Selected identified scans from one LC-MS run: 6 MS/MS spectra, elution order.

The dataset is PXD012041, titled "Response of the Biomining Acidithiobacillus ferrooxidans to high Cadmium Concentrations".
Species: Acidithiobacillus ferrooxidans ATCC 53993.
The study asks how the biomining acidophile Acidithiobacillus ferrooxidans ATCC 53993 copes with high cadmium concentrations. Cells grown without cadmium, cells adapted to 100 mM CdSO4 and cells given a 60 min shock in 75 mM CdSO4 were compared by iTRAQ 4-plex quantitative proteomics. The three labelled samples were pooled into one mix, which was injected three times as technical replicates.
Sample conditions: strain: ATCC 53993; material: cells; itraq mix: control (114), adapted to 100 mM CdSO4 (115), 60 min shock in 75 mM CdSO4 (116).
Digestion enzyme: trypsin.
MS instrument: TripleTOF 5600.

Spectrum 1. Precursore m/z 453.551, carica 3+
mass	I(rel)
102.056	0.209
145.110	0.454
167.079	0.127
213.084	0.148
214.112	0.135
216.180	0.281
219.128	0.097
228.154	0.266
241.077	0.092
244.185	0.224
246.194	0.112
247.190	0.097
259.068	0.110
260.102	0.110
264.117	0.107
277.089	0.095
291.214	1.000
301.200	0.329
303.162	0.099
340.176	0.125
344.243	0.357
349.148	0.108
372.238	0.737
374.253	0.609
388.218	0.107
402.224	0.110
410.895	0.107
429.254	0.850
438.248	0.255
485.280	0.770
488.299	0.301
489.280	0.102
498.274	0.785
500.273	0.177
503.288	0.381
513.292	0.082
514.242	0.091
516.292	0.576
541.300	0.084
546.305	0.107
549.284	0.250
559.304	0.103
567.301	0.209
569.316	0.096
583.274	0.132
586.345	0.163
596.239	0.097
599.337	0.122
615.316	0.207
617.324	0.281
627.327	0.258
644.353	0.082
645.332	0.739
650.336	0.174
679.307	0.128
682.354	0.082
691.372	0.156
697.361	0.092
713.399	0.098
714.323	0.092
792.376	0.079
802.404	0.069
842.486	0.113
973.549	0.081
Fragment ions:
y1 +K[iTRAQ4plex] 291.214
y2 +M[Oxidation] 438.248
y3 +E 567.301
y4 +M[Oxidation] 714.323
b2 +[iTRAQ4plex]-VG 301.200
b3 +A 372.238
b4 +G 429.254
b5 +S 516.292
b6 +E 645.332
b7 +M[Oxidation] 792.376
y2-CH4SO 374.253
y3-H2O 549.284
y4-NH3(2+) 349.148
b5-H2O 498.274
b6-H2O 627.327
a1 216.180
a3 344.243
imm(E) 102.056
whole tag 145.110
Peptide matches:
1. [iTRAQ4plex]-VGAGSEM[Oxidation]EM[Oxidation]K[iTRAQ4plex], 0.99
Observed mass: 1357.631 Da

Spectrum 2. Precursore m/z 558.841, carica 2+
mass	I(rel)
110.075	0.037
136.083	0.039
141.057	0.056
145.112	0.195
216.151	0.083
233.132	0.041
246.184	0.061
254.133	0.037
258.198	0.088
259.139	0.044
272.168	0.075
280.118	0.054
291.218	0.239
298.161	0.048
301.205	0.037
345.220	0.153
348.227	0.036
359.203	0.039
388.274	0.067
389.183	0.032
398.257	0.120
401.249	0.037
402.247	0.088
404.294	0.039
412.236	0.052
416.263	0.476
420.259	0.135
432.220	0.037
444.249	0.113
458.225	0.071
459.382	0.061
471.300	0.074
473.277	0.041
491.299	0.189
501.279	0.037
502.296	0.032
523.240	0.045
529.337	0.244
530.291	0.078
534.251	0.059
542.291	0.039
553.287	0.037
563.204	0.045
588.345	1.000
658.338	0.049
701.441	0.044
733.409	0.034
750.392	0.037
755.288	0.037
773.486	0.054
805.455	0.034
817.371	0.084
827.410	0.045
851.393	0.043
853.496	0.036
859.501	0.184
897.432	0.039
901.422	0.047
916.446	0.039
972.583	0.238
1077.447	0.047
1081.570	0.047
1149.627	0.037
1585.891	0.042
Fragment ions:
y1 +K[iTRAQ4plex] 291.218
y2 +E 420.259
y3 +A 491.299
y4 +P 588.345
y5 +I 701.441
y7 +SA 859.501
b1 +[iTRAQ4plex]-I 258.198
b2 +S 345.220
b3 +A 416.263
b4 +I 529.337
y2-H2O 402.247
y3-H2O 473.277
b3-H2O 398.257
a3 388.274
Peptide matches:
1. [iTRAQ4plex]-ISAIPAEK[iTRAQ4plex], 0.99
Observed mass: 1115.667 Da

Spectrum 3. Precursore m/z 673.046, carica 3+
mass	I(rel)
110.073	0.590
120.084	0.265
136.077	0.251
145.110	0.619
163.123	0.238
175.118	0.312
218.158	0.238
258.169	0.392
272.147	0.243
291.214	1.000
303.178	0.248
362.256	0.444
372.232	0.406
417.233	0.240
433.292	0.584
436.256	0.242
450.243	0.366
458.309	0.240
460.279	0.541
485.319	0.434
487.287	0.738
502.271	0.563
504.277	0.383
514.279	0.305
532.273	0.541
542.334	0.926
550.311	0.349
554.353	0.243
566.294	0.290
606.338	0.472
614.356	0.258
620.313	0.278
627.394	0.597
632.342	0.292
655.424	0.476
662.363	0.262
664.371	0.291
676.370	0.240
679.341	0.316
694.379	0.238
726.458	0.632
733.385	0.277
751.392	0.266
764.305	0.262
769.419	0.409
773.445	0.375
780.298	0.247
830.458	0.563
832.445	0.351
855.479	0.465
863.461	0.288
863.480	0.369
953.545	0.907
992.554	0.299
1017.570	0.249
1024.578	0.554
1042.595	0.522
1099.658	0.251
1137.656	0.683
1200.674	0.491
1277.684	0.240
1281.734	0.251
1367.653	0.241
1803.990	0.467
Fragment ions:
y1 +K[iTRAQ4plex] 291.214
y2 +A 362.256
y3 +A 433.292
y7 855.479
b3 +[iTRAQ4plex]-AVG 372.232
b4 +L 485.319
b5 +G 542.334
b6 +I 655.424
b7 +A 726.458
b9 +HE 992.554
b12 +AVD 1277.684
imm(H) 110.073
whole tag 145.110
Peptide matches:
1. [iTRAQ4plex]-AVGLGIAHEAVDIGHAAK[iTRAQ4plex], 0.99
Observed mass: 2016.116 Da

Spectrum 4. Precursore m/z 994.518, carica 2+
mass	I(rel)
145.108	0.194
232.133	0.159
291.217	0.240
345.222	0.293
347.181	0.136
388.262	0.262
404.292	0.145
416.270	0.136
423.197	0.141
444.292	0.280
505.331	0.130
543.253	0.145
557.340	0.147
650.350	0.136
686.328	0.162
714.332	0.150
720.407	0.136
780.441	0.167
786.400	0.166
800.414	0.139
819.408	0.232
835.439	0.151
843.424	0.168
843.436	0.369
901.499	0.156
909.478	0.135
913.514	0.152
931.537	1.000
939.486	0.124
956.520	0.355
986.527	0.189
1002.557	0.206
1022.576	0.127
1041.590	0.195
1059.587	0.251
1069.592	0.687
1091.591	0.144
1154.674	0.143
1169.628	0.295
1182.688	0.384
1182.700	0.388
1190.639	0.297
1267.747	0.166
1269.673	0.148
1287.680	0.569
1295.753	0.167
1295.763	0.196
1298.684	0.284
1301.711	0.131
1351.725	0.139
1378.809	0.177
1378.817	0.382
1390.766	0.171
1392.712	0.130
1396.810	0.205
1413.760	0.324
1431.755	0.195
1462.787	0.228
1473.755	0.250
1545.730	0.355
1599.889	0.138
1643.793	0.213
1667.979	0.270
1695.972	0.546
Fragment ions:
y5 780.441
y6 +E 909.478
y7 +L 1022.576
y8 +F 1169.628
y9 +E 1298.684
y12 +VMD 1643.793
b2 +[iTRAQ4plex]-SL 345.222
b3 +V 444.292
b6 +MDE 819.408
whole tag 145.108
Peptide matches:
1. [iTRAQ4plex]-SLVMDEFLEFAK[iTRAQ4plex]DR, 0.90
Observed mass: 1987.021 Da

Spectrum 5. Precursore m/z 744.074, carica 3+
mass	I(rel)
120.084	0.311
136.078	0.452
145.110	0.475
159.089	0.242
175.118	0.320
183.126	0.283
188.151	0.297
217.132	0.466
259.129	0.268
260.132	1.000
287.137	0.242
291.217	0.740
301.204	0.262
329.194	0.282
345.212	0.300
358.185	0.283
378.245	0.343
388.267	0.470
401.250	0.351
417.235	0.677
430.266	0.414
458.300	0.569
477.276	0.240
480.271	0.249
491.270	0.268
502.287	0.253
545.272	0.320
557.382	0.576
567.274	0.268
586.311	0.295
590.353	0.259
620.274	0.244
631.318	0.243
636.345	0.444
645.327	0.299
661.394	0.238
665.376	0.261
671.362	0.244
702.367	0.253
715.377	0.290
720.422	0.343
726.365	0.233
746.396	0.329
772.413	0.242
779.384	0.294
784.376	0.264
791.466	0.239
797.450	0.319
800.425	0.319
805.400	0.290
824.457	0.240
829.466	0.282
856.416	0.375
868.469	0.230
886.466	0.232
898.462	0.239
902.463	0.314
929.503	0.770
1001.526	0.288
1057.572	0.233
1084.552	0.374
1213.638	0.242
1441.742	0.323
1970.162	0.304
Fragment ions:
y1 +R 175.118
y3 +IE 417.235
y7 829.466
y9 +VE 1057.572
y12(2+) +TDR 715.377
y16(2+) 929.503
b1 +[iTRAQ4plex]-D 260.132
Peptide matches:
1. [iTRAQ4plex]-DIPFLATDRVEALLDIER, 0.90
Observed mass: 2229.200 Da

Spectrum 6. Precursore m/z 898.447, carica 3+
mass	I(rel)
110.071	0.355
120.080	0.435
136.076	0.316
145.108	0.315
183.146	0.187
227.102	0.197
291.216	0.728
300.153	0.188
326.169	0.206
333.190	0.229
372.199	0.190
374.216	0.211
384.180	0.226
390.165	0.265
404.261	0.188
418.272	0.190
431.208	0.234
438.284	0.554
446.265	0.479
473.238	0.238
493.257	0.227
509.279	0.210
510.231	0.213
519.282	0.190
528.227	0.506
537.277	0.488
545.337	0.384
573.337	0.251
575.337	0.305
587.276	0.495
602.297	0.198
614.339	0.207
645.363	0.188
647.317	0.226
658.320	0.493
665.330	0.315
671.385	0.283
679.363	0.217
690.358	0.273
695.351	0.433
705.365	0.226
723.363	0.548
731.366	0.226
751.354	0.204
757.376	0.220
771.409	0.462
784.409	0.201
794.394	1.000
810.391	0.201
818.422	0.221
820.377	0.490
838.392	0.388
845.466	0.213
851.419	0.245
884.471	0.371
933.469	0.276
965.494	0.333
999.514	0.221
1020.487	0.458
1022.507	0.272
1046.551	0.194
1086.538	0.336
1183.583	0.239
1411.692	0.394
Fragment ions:
y1 +K[iTRAQ4plex] 291.216
y2 +F 438.284
y3 +H 575.337
y4 +D 690.358
y5 +Q 818.422
y6 +F 965.494
y10(2+) 705.365
b2 +[iTRAQ4plex]-ST 333.190
b3 +L 446.265
b4 +V 545.337
b6 +C[Methylthio]G 751.354
b7 +S 838.392
b9 +LA 1022.507
y7-H2O 1046.551
b7-H2O 820.377
b8-H2O 933.469
a3 418.272
a6 723.363
a7 810.391
imm(H) 110.071
imm(F) 120.080
whole tag 145.108
Peptide matches:
1. [iTRAQ4plex]-STLVC[Methylthio]GSLAFDTIMVFQDHFK[iTRAQ4plex], 0.99
Observed mass: 2692.319 Da